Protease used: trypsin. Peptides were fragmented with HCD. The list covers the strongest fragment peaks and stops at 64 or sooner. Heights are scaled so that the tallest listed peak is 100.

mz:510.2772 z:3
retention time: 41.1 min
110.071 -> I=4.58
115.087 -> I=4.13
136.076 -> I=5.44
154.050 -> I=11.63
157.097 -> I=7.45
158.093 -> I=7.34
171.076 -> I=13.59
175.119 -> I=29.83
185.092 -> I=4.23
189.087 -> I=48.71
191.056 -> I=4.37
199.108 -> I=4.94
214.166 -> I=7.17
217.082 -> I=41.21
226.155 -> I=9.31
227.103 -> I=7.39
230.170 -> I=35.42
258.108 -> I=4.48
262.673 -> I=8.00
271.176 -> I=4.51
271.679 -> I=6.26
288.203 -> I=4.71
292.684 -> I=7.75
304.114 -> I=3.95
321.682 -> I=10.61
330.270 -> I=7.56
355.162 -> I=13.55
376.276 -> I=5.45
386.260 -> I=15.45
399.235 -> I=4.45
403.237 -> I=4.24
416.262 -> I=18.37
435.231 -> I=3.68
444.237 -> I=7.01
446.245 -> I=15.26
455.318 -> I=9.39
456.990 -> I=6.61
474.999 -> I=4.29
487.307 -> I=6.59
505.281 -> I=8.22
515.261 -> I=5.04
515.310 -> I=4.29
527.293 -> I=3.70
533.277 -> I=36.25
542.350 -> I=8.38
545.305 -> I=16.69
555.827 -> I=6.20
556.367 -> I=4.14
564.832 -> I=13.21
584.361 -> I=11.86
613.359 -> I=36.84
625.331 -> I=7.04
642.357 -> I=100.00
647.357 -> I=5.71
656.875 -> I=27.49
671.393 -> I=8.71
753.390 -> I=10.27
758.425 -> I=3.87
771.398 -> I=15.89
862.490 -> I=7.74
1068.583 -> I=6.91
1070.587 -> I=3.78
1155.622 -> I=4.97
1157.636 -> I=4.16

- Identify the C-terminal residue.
  Arginine, i.e. R.

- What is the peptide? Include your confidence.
  SESPK(+229.16)EPEQLR (almost certain)

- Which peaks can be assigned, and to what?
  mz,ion
175.12,y1
288.20,y2
416.26,y3
545.31,y4
642.36,y5
321.68,y5 2+
771.40,y6
564.83,y7 2+
613.36,y8 2+
656.88,y9 2+
217.08,b2
304.11,b3
758.43,b5
444.24,b6 2+
158.09,y1-NH3
271.18,y2-NH3
399.24,y3-NH3
527.29,y4-H2O
625.33,y5-NH3
753.39,y6-H2O
555.83,y7-H2O 2+
435.23,b6-H2O 2+
189.09,a2
157.10,int(SP-CO)
185.09,int(SP)
199.11,int(EP-CO)
227.10,int(EP)
258.11,int(EQ)
355.16,int(PEQ)
455.32,int(PK(+229.16))
487.31,int(K(+229.16)E)
542.35,int(SPK(+229.16))
584.36,int(PK(+229.16)E)
671.39,int(ESPK(+229.16))
230.17,tag ion

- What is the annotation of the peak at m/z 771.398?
  mz=771.398; ion=y6; description=the last 6 residues (EPEQLR), charge 1+

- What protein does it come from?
  Heterogeneous nuclear ribonucleoprotein A1 (HNRNPA1, P09651), residues 4 to 14 (not unique: other genes encoding it, 1).

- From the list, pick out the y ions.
  y1, y2, y3, y4, y5, y6, y7, y8 and y9.